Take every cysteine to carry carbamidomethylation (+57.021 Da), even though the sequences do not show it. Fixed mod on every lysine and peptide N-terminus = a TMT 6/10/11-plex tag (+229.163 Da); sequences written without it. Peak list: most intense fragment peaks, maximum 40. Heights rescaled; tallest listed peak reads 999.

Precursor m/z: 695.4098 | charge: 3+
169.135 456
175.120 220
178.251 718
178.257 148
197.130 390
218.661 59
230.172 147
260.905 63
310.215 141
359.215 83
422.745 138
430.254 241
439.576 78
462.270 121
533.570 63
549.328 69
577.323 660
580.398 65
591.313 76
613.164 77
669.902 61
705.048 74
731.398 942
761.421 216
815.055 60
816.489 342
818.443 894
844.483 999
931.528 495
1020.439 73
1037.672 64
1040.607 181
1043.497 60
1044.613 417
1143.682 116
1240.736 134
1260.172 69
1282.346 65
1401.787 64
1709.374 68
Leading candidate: EAFPGLPVIIGGIESSLR
Estimated probability: 0.99
Monoisotopic mass: 2083.1880 Da | Mass error: +9.4 ppm | Explained intensity: 78% | Cleavages seen: 13 of 17 | Organism: Desulfitobacterium hafniense | Neutral mass: 2083.208 Da
What each peak is:
175.120,y1+
462.270,y4+
591.313,y5+
761.421,y7+
818.443,y8+
931.528,y9+
1044.613,y10+
1143.682,y11+
1240.736,y12+
359.215,b1+
430.254,b2+
577.323,b3+
731.398,b5+
844.483,b6+
1040.607,b8+
549.328,a3+
816.489,a6+
169.135,int. PV-CO
197.130,int. PV
310.215,int. LPV
230.172,intact tag

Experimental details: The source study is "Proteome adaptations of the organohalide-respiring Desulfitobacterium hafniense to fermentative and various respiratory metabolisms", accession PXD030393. organism=Desulfitobacterium hafniense DCB-2. Digest: trypsin. Mass spectrometer: Orbitrap Fusion Lumos. Fragmentation method: HCD.